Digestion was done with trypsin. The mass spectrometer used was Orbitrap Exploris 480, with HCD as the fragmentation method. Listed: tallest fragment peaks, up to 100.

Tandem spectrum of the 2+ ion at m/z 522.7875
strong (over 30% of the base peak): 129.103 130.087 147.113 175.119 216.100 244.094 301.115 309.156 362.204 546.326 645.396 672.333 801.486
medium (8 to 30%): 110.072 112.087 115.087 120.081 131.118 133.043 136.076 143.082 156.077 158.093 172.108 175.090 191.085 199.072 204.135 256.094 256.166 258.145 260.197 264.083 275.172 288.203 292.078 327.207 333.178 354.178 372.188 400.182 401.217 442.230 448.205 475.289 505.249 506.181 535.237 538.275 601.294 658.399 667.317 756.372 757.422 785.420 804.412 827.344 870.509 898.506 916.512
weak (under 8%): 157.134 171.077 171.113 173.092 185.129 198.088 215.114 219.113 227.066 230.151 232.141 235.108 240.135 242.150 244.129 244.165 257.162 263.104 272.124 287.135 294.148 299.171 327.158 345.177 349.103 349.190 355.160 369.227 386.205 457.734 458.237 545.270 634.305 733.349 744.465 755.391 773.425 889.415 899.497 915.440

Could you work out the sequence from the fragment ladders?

Precursor neutral mass is 1043.560 Da (m/z 522.7875, charge state 2+).

y ions: C-terminus first, starting mass water plus a proton (19.018):
y1 147.113: +128.095 = K
y2 275.172: +128.059 = Q
y3 362.204: +87.032 = S
y4 475.289: +113.085 = L/I
y5 546.326: +71.037 = A
y6 645.396: +99.070 = V
y7 744.465: +99.069 = V
y8 801.486: +57.021 = G
y9 916.512: +115.026 = D
Beyond the last y ion, up to the whole peptide (MH+): 128.06 = A with the terminal +57.02

From a start of one proton (1.007), the b ions read from the N-terminal end:
b2 244.094: +243.087 = a gap that could be D + Q, or E + N, or G + W
b3 301.115: +57.021 = G
b4 400.182: +99.067 = V

Match: (+57.02)-ADGVVAISQK, calculated mass 1043.561 Da. These steps cannot tell L from I.

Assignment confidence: fairly high
Interpreted peaks: 147.113: y1, 275.172: y2, 362.204: y3, 475.289: y4, 546.326: y5, 645.396: y6, 744.465: y7, 801.486: y8, 916.512: y9, 244.094: b2, 301.115: b3, 400.182: b4, 129.103: y1-H2O, 130.087: y1-NH3, 257.162: y2-H2O, 258.145: y2-NH3, 345.177: y3-NH3, 898.506: y9-H2O, 216.100: a2, 372.188: a4, 256.166: int(GVV), 272.124: int(DGV)